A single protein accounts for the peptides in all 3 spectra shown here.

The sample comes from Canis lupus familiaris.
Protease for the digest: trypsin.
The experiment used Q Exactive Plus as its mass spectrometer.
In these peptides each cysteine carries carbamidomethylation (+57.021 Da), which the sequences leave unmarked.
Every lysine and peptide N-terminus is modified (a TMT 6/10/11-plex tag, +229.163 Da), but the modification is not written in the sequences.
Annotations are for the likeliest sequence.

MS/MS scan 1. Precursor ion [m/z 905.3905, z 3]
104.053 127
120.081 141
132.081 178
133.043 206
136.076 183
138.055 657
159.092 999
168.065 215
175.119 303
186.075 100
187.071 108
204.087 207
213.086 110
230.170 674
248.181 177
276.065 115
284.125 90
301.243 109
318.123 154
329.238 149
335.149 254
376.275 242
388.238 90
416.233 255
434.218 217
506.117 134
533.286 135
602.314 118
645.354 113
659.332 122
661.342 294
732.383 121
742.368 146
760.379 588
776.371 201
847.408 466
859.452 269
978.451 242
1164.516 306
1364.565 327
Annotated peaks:
* 175.12 = y1
* 335.15 = y2
* 434.22 = y3
* 533.29 = y4
* 661.34 = y5
* 776.37 = y6
* 847.41 = y7
* 978.45 = y8
* 1164.52 = y10
* 416.23 = b2
* 602.31 = b3
* 659.33 = b4
* 760.38 = b5
* 859.45 = b6
* 1364.57 = b10
* 318.12 = y2-17
* 742.37 = b5-18
* 388.24 = a2
* 732.38 = a5
* 187.07 = internal-GE
* 276.07 = internal-CD
* 506.12 = internal-CDDD
* 104.05 = imm. M
* 133.04 = imm. C(cam)
* 159.09 = imm. W
* 230.17 = intact tag
Interpretation: GEWGTVCDDDWGEMADQVVCR [99%]

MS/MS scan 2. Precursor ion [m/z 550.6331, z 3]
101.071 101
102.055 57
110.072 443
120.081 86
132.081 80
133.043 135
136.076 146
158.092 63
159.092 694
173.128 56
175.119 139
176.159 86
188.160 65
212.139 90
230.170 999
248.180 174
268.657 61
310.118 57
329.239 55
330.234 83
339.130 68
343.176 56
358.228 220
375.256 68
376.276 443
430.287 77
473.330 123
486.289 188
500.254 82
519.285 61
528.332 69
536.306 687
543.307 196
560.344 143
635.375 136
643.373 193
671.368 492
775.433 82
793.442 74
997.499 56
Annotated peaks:
* 376.28 = y1
* 536.31 = y2
* 268.66 = y2^2
* 635.38 = y3
* 793.44 = y5
* 358.23 = b1
* 486.29 = b2
* 543.31 = b3
* 671.37 = b4
* 519.29 = y2-17
* 775.43 = y5-18
* 997.50 = b7-18
* 330.23 = a1
* 643.37 = a4
* 101.07 = imm. Q
* 133.04 = imm. C(cam)
* 159.09 = imm. W
* 230.17 = intact tag
Interpretation: QQGQWGTVCK [99%]

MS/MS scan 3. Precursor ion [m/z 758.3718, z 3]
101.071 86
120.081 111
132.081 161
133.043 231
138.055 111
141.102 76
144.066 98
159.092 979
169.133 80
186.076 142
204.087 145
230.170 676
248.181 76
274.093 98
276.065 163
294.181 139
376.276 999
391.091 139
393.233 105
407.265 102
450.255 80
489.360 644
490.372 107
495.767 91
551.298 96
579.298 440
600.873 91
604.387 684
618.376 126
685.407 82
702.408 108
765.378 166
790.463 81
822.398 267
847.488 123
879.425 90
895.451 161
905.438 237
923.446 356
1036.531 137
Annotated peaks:
* 376.28 = y1
* 489.36 = y2
* 604.39 = y3
* 790.46 = y4
* 847.49 = y5
* 393.23 = b1
* 450.26 = b2
* 579.30 = b3
* 765.38 = b4
* 822.40 = b5
* 923.45 = b6
* 1036.53 = b7
* 294.18 = y3-17^2
* 905.44 = b6-18
* 551.30 = a3
* 895.45 = a6
* 276.07 = internal-CD
* 391.09 = internal-CDD
* 133.04 = imm. C(cam)
* 159.09 = imm. W
* 230.17 = intact tag
Interpretation: YGEWGTICDDGWDIK [99%]

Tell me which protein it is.
Apoptosis inhibitor of macrophage (CD5L, W8VYQ1).

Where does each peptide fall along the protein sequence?
YGEWGTICDDGWDIK (42-56), QQGQWGTVCK (147-156), GEWGTVCDDDWGEMADQVVCR (255-275).

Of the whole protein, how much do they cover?
The sequence coverage is 46 of 340 residues, equal to 14%.